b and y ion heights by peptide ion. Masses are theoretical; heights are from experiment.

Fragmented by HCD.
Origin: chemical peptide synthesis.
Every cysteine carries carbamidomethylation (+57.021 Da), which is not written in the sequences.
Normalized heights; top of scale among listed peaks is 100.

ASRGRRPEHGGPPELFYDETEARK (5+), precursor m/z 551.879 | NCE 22
147.113|3 y1
159.076|2 b2
187.629|3 y3²⁺
302.674|17 y5²⁺
304.170|3 b8³⁺
367.196|15 y6²⁺
374.251|8 y3
387.871|8 b11³⁺
420.222|22 b12³⁺
424.547|2 y10³⁺
424.709|9 y7²⁺
452.573|3 b13³⁺
455.752|3 b8²⁺
495.587|35 b14³⁺
503.294|12 y4
506.241|18 y8²⁺
524.281|8 b9²⁺
532.263|14 y13³⁺
533.282|100 b15³⁺
579.775|16 y9²⁺
581.303|8 b11²⁺
582.305|72 b16³⁺
604.341|19 y5
636.317|10 y10²⁺
636.659|9 b17³⁺
675.001|24 b18³⁺
691.329|3 y18³⁺
718.016|12 b19³⁺
733.384|7 y6
742.877|5 b14²⁺
749.365|15 y12²⁺
794.712|4 b21³⁺
799.419|4 b15²⁺
848.411|14 y7
1011.474|5 y8

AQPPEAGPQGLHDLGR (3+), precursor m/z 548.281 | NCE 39
175.119|47 y1
200.103|50 b2
232.140|13 y2
297.156|3 b3
299.159|47 y5²⁺
345.224|100 y3
460.251|55 y4
496.767|46 y9²⁺
525.278|46 y10²⁺
560.797|45 y11²⁺
597.310|76 y5
625.318|15 y12²⁺
673.844|40 y13²⁺
706.352|3 b14²⁺
710.394|22 y6
722.371|38 y14²⁺
767.416|79 y7
895.474|18 y8
992.527|40 y9
1049.549|44 y10
1120.586|50 y11
1249.628|23 y12
1346.681|15 y13

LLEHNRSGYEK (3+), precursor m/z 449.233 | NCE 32
147.113|33 y1
227.175|17 b2
276.155|10 y2
356.218|1 b3
370.190|1 y6²⁺
427.212|12 y7²⁺
439.219|2 y3
454.241|5 b8²⁺
493.277|1 b4
495.741|81 y8²⁺
496.240|40 y4
535.773|6 b9²⁺
560.263|100 y9²⁺
583.272|7 y5
600.294|5 b10²⁺
607.320|1 b5
616.805|90 y10²⁺
739.373|5 y6
853.416|21 y7
907.474|2 b8
990.475|8 y8
1119.518|1 y9

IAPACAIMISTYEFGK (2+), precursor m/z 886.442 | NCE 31
147.113|12 y1
185.128|12 b2
204.134|24 y2
282.181|8 b3
351.203|40 y3
353.218|5 b4
480.245|21 y4
513.249|47 b5
584.286|15 b6
643.309|18 y5
697.370|5 b7
744.356|19 y6
794.381|31 y14²⁺
828.411|5 b8
829.899|12 y15²⁺
831.388|69 y7
944.472|55 y8
1075.513|100 y9
1188.597|53 y10
1259.634|38 y11
1419.665|36 y12
1490.702|21 y13
1587.755|9 y14

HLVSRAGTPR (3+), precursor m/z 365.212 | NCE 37
175.119|100 y1
251.150|28 b2
272.172|70 y2
422.243|28 y8²⁺
430.241|21 y4
478.785|40 y9²⁺
501.278|31 y5

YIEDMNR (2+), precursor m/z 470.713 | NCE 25
175.119|1 y1
277.155|16 b2
289.162|1 y2
332.640|1 y5²⁺
389.182|2 y6²⁺
406.197|1 b3
420.202|8 y3
521.224|1 b4
535.229|14 y4
664.272|100 y5
777.356|13 y6

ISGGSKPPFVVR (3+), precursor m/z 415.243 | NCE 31
175.119|6 y1
201.123|7 b2
274.187|2 y2
309.192|3 y5²⁺
357.719|15 y6²⁺
373.256|2 y3
421.766|3 y7²⁺
465.282|1 y8²⁺
493.793|2 y9²⁺
520.324|2 y4
522.303|11 y10²⁺
530.293|1 b6
565.819|35 y11²⁺
617.377|16 y5
714.430|100 y6
842.525|3 y7
929.557|1 y8
986.578|1 y9

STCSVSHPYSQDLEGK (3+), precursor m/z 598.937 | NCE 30
147.113|9 y1
189.087|32 b2
204.134|23 y2
333.177|4 y3
446.261|12 y4
518.751|24 y9²⁺
561.288|3 y5
587.280|10 y10²⁺
630.796|14 y11²⁺
680.331|17 y12²⁺
689.346|2 y6
723.847|66 y13²⁺
776.378|11 y7
803.862|100 y14²⁺
854.386|3 y15²⁺
939.442|7 y8
1036.495|57 y9
1260.585|4 y11